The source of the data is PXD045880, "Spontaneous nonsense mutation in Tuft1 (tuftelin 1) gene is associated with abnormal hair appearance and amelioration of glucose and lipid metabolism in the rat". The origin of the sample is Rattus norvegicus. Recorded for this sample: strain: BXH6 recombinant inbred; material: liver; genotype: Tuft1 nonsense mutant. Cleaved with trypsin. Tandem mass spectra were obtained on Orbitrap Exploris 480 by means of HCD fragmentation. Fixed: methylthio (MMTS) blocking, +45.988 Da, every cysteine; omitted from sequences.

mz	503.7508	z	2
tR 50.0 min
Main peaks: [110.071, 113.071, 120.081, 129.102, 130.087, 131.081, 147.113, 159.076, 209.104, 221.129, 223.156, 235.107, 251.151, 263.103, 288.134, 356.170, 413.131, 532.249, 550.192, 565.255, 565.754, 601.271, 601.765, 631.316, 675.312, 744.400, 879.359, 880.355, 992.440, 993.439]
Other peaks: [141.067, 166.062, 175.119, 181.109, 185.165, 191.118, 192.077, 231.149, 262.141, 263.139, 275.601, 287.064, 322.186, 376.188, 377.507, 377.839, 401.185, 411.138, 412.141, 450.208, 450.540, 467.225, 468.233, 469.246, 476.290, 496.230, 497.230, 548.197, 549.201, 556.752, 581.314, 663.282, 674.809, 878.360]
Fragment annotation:
- y1, 175.12
- y4, 532.25
- y5, 631.32
- y6, 744.40
- b2, 263.10
- b3, 376.19
- a2, 235.11
- imm(F), 120.08
Peptide matches:
* DFLVNQDR - 95%
Chemical formula: C43H67N13O15
Calculated mass: 1005.4880 Da
Share of listed intensity explained: 28%
Measured neutral mass: 1005.487 Da